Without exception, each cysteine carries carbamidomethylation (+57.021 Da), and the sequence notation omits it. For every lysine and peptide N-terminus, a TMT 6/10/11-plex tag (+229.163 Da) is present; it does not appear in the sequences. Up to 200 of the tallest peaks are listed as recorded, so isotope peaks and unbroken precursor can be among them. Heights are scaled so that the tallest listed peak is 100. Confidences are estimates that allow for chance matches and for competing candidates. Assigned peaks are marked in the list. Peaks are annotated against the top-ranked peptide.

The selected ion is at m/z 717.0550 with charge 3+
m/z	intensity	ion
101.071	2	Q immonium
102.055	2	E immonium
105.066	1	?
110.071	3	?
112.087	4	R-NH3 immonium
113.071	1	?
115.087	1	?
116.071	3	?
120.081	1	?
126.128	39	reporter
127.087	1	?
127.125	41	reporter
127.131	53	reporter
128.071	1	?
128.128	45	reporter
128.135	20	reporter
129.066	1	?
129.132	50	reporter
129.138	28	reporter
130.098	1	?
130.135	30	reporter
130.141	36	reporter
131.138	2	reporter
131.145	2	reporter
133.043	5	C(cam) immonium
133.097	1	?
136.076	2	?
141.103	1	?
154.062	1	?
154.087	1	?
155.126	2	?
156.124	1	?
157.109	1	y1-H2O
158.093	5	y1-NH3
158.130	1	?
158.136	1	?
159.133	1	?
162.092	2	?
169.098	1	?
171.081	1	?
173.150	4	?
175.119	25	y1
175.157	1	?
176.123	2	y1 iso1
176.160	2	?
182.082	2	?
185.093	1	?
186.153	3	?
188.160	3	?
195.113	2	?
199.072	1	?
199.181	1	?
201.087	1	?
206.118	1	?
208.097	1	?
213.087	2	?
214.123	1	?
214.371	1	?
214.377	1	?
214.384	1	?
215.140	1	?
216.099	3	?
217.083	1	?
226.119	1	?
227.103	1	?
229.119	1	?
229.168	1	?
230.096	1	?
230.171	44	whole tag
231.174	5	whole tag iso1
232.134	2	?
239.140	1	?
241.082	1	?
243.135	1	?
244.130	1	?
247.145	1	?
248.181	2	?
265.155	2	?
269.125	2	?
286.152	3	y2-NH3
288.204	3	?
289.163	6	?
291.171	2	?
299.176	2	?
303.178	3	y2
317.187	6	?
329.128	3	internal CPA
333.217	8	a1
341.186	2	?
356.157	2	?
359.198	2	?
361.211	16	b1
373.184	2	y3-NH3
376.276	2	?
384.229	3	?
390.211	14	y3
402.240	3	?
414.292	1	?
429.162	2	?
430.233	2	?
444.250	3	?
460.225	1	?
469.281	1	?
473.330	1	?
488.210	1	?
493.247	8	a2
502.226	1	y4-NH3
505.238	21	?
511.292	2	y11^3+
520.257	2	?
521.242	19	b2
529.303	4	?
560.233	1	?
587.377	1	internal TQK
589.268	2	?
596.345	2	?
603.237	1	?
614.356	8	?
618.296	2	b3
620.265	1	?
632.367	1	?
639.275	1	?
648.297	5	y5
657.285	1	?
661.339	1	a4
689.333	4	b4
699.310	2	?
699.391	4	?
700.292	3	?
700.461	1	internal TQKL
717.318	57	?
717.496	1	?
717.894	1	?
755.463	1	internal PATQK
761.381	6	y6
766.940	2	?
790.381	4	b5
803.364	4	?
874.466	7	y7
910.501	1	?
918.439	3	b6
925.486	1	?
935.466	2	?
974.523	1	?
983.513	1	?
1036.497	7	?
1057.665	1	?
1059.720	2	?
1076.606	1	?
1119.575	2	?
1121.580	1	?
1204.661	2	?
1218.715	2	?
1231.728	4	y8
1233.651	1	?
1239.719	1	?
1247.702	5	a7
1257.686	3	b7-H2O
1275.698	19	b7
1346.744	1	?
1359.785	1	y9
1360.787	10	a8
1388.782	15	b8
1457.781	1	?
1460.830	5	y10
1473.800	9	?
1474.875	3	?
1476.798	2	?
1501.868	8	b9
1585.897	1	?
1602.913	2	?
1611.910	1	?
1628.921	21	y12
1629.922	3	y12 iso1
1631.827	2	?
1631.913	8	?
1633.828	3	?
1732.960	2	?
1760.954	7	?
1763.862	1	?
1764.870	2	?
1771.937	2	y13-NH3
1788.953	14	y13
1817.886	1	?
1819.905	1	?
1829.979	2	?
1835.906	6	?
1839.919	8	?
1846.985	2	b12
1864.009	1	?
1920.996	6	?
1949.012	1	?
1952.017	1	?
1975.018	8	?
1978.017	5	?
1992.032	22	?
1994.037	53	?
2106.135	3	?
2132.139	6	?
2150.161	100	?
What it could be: {"MCPATQKLIEESQR": "99%"}
Elemental formula: C85[13C]8H159N23[15N]2O28S2
Calculated mass: 2148.1437 Da
Precursor mass error: -0.2 ppm
Bonds covered: 12 of 13
Order not fixed by the main ion series: none

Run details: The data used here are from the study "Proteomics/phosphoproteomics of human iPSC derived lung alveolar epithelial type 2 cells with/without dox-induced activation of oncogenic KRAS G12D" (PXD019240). The biological material was derived from Homo sapiens. Experimental condition: strain: iPSC line with NKX2-1 GFP and SFTPC tdTomato reporters; material: iPSC-derived alveolar epithelial type 2 cells; genotype: doxycycline-inducible KRAS G12D in AAVS1; extract: whole proteome; tmt mix: doxycycline vs vehicle. The digestion used trypsin. Mass spectrometer: Q Exactive HF-X. Fragments with a clear isotope pattern were recalculated as singly charged ions.